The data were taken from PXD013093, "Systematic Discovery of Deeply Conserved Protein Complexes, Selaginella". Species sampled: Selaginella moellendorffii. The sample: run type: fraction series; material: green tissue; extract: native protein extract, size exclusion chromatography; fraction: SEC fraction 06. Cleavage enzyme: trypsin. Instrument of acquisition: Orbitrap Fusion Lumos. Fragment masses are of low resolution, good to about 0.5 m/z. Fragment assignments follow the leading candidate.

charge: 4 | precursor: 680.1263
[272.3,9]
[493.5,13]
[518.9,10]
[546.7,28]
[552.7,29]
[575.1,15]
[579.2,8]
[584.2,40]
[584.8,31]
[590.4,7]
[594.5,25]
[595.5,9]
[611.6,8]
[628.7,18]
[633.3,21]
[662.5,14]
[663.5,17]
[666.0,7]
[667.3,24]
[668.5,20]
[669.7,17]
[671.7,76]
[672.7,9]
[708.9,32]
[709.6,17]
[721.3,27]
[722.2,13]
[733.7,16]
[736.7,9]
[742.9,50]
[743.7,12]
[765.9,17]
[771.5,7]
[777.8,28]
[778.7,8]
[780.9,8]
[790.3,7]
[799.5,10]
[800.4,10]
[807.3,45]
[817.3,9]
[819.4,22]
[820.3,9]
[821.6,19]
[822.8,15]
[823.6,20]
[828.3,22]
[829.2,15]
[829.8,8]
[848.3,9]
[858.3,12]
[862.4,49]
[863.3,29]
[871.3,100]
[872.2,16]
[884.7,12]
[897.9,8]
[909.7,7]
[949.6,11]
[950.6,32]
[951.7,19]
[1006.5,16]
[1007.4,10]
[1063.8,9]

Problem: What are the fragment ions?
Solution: [(493.5, "y5"), (594.5, "y6"), (821.6, "y8"), (950.6, "y9"), (1063.8, "y10"), (817.3, "y16²⁺"), (579.2, "b10²⁺"), (628.7, "b11²⁺"), (721.3, "b13²⁺"), (777.8, "b14²⁺"), (828.3, "b15²⁺"), (884.7, "b16²⁺"), (590.4, "b16³⁺"), (1006.5, "b18²⁺"), (708.9, "b19³⁺"), (742.9, "b20³⁺"), (771.5, "b21³⁺"), (595.5, "y6 13C"), (951.7, "y9 13C")]

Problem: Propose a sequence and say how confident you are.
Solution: RKPIQDFISAVQGLTLENITSTASK, very strong